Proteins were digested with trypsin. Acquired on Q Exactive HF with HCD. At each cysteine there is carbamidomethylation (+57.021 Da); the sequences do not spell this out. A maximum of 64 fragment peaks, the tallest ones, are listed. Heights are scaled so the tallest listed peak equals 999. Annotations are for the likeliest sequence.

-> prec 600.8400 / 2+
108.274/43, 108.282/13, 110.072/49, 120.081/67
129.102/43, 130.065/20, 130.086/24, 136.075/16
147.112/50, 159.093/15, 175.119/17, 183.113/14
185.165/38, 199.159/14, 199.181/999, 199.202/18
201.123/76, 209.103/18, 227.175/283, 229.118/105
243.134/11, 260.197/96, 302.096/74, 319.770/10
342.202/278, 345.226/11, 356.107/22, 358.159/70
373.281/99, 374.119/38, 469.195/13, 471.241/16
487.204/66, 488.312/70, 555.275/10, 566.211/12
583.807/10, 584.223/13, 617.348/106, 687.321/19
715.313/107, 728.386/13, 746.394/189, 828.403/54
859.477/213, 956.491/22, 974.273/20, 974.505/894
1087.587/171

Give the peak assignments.
- 147.112: y1 +K
- 260.197: y2 +L
- 373.281: y3 +I
- 488.312: y4 +D
- 617.348: y5 +E
- 746.394: y6 +E
- 859.477: y7 +L
- 974.505: y8 +D
- 1087.587: y9 +L
- 227.175: b2 +LL
- 342.202: b3 +D
- 828.403: b7
- 129.102: y1-H2O
- 130.086: y1-NH3
- 728.386: y6-H2O
- 956.491: y8-H2O
- 199.181: a2
- 201.123: LD-CO internal
- 229.118: LD internal
- 243.134: LE internal
- 356.107: EED-H2O internal
- 358.159: DLE internal
- 374.119: EED internal
- 487.204: DLEE internal

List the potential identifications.
LLDLEEDILK
Est. probability: 0.99